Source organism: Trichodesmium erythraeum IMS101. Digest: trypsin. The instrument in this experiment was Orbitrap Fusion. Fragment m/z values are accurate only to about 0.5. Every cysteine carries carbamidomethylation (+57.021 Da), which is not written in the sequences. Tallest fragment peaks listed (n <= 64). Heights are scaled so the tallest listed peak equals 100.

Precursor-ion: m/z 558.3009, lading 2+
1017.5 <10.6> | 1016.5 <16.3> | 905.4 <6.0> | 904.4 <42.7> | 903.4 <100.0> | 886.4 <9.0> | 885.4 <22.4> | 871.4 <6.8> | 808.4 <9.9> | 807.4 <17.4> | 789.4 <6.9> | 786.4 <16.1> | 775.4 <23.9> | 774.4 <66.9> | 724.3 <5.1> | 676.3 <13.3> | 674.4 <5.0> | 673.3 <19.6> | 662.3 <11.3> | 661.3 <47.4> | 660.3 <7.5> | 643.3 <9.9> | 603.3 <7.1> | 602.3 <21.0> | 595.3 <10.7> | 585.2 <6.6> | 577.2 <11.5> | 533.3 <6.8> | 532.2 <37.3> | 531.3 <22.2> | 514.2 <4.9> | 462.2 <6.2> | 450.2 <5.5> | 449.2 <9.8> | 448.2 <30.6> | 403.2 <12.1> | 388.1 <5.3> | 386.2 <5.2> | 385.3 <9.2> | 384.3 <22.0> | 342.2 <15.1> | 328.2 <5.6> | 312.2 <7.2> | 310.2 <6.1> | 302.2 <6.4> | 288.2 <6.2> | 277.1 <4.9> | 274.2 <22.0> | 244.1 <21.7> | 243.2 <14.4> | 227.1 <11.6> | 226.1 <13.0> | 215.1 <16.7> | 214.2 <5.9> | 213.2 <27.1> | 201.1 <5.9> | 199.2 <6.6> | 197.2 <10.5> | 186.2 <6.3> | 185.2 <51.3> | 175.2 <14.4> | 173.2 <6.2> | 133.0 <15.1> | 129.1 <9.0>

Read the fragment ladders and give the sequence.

Precursor record: m/z 558.3009 | charge 2+ | neutral mass 1114.587 Da.

y ladder, starting at 19.018 for water plus a proton, read from the C-terminus:
y1 175.2: +156.2 = R
y2 274.2: +99.0 = V
y3 403.2: +129.0 = E
y4 532.2: +129.0 = E
y5 661.3: +129.1 = E
y6 774.4: +113.1 = L/I
y7 903.4: +129.0 = E
y8 1016.5: +113.1 = L/I
From the last y ion to the whole peptide (MH+): 99.1 = V

b ladder, starting at 1.007 for a proton, read from the N-terminus:
b2 213.2: +212.2 = a gap, perhaps D + P, or L/I + V
b3 342.2: +129.0 = E

The spectrum matches VLEIEEEVR, whose calculated mass is 1114.587 Da. Telling L from I takes more than these masses.

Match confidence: 0.99
Fragment assignments: 903.4 -> y7, 774.4 -> y6, 185.2 -> a2, 661.3 -> y5, 904.4 -> y7 isotope, 532.2 -> y4, 213.2 -> b2, 775.4 -> y6 isotope, 885.4 -> y7-H2O, 274.2 -> y2, 1016.5 -> y8, 342.2 -> b3, 175.2 -> y1, 403.2 -> y3, 662.3 -> y5 isotope, 1017.5 -> y8 isotope, 643.3 -> y5-H2O, 533.3 -> y4 isotope, 514.2 -> y4-H2O